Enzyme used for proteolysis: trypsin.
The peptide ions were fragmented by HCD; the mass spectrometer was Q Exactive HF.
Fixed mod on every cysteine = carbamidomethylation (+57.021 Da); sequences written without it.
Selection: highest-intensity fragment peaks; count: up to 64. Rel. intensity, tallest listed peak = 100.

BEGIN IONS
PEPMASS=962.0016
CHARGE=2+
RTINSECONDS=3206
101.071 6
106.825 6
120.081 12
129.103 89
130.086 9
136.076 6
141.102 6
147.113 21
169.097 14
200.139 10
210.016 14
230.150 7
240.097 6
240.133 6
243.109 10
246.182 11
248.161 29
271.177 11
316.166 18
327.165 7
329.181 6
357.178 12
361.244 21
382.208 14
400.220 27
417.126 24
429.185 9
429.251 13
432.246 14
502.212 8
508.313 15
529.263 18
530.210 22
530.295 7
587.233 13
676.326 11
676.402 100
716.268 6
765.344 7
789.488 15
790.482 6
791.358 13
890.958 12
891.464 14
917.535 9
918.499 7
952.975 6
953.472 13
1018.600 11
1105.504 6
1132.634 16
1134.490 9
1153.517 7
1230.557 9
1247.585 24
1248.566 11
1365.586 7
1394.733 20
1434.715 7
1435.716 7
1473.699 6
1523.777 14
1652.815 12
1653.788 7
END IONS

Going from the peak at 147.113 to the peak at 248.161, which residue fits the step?
Gap of 101.048 observed, consistent with residue mass 101.048 for threonine (T).

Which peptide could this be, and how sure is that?
1. AAKEEFDNTQLPAFLTK: 99%

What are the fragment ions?
m/z 147.113: y1
m/z 248.161: y2
m/z 361.244: y3
m/z 508.313: y4
m/z 676.402: y6
m/z 789.488: y7
m/z 1018.600: y9
m/z 1132.634: y10
m/z 1394.733: y12
m/z 1523.777: y13
m/z 1652.815: y14
m/z 890.958: y15++
m/z 271.177: b3
m/z 400.220: b4
m/z 529.263: b5
m/z 676.326: b6
m/z 791.358: b7
m/z 1247.585: b11
m/z 129.103: y1-H2O
m/z 130.086: y1-NH3
m/z 230.150: y2-H2O
m/z 382.208: b4-H2O
m/z 1230.557: b11-NH3
m/z 141.102: int PA-CO
m/z 169.097: int PA
m/z 200.139: int AK
m/z 316.166: int PAF
m/z 329.181: int AKE
m/z 429.251: int LPAF
m/z 530.295: int PAFLT
m/z 101.071: imm. Q
m/z 120.081: imm. F
m/z 891.464: y15++ isotope